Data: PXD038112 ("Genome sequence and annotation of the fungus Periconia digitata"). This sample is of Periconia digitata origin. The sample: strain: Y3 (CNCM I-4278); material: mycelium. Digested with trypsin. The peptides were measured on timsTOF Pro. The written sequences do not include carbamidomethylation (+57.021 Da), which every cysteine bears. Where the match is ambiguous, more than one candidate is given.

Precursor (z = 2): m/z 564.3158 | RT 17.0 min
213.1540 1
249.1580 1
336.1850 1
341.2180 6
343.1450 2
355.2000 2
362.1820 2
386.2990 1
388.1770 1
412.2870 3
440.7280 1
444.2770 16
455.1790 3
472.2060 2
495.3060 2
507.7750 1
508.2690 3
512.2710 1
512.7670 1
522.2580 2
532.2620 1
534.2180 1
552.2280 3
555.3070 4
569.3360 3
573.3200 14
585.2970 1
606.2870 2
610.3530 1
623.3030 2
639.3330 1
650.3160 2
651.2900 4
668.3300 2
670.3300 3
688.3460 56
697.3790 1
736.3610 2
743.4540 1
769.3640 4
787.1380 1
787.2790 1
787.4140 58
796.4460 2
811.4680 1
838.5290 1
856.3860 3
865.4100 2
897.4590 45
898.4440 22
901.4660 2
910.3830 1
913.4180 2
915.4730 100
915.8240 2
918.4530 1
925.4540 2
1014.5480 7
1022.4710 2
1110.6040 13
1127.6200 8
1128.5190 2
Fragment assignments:
915.4730 → y8
787.4140 → y7
688.3460 → y6
897.4590 → y8-H2O
898.4440 → y8-NH3
444.2770 → y4
573.3200 → y5
1127.6200 → precursor
1014.5480 → y9
341.2180 → b3
555.3070 → b5
670.3300 → y6-H2O
507.7750 → y9 2+
213.1540 → b2
Proposed peptides:
* LVQVDEPVTK: confident, 99%
Precursor error: -5.6 ppm
Cleavages seen: 6 of 9
Protein match: Succinylglutamate desuccinylase/Aspartoacylase catalytic domain-containing protein (PDIGIT_LOCUS9555, A0A9W4XPX7)
Residues: 311-320
Neutral mass: 1126.617 Da
Residues whose order the peaks leave open: P7-K10